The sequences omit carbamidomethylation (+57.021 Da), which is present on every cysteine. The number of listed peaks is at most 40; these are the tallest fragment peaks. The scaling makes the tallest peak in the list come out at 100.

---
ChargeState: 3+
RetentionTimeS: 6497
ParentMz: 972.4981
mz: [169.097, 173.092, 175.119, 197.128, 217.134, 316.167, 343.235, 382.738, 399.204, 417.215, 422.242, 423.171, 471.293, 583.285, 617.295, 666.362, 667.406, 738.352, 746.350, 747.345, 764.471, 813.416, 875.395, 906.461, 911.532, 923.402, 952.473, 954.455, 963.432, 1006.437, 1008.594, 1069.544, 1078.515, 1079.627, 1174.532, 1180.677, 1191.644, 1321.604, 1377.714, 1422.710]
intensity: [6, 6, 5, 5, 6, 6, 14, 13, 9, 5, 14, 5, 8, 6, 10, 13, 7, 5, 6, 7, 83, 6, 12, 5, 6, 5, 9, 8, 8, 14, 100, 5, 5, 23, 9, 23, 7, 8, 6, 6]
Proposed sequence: GKN[Deamidated]GGPAYEMPAFTAELTAPFPPVGAPVK
Probability: 0.90
Other contenders: none
Chemical formula: C135H203N31O39S
Bonds covered: 14 of 28
Protein's organism: Homo sapiens
Residues whose order the peaks leave open: G1-A7, P11-A12, T14-A15, E16-L17, P22-V24, G25-A26, P27-K29
Peaks accounted for: b2-NH3 = 169.10 | int TA = 173.09 | int PV = 197.13 | int PAF = 316.17 | y3 = 343.24 | y8++ = 382.74 | int PAFT = 417.22 | int PPVGA = 422.24 | y5 = 471.29 | b7 = 583.29 | int PAFTAE = 617.30 | b8 = 746.35 | b15++ = 747.35 | y8 = 764.47 | b9 = 875.40 | y9 = 911.53 | b19++ = 954.46 | b10 = 1006.44 | y10 = 1008.59 | y11 = 1079.63 | b12 = 1174.53 | y12 = 1180.68 | b13 = 1321.60

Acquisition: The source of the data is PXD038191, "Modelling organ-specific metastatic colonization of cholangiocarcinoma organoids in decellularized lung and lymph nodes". The sample material stems from Homo sapiens. Sample conditions: material: decellularized lung tissue. Enzyme: trypsin. The measurements used Orbitrap Fusion Lumos as the mass spectrometer and HCD for fragmentation.